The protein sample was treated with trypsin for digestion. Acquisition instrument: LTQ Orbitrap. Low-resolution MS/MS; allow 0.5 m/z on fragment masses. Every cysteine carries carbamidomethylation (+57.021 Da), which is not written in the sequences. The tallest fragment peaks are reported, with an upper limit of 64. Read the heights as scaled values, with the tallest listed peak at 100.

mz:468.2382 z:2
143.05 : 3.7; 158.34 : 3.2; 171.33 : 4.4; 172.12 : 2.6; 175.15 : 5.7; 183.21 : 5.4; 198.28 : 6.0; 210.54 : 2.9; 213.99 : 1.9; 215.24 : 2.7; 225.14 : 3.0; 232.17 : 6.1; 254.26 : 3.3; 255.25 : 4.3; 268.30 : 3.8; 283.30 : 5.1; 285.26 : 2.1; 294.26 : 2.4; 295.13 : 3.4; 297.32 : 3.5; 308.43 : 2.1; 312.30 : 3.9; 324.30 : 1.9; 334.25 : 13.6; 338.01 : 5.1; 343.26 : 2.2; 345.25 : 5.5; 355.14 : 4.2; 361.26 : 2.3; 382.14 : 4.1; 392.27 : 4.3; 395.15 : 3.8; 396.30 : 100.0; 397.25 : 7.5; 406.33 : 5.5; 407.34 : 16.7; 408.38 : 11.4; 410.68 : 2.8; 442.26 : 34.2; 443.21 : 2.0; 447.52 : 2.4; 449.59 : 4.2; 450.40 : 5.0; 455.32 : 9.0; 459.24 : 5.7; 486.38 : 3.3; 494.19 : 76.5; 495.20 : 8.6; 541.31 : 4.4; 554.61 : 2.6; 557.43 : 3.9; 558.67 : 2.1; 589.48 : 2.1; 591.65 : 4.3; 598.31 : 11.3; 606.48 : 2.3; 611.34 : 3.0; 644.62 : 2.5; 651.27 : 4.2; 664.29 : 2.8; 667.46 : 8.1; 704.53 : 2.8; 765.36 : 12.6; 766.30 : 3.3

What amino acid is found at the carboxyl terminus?
R (arginine).

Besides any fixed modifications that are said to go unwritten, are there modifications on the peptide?
Yes. Present: phosphorylation on S3.

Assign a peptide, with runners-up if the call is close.
GLS[Phospho]GVPLGR
Est. probability: 99%

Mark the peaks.
m/z 143.05: a2
m/z 175.15: y1
m/z 232.17: y2
m/z 334.25: y7-H3PO4(2+)
m/z 338.01: b3
m/z 345.25: y3
m/z 395.15: b4
m/z 396.30: b5-H3PO4
m/z 397.25: b5-H3PO4+i
m/z 442.26: y4
m/z 443.21: y4+i
m/z 494.19: b5
m/z 495.20: b5+i
m/z 541.31: y5
m/z 598.31: y6
m/z 606.48: b7-H3PO4
m/z 667.46: y7-H3PO4
m/z 765.36: y7
m/z 766.30: y7+i

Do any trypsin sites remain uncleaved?
Missed sites: 0.

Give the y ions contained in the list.
y1, y2, y3, y4, y5, y6 and y7.

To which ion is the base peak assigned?
At m/z 396.30 the ion is b5-H3PO4, which denotes the first 5 residues (GLSGV), charge 1+ after loss of phosphoric acid.

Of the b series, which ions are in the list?
b3, b4 and b5.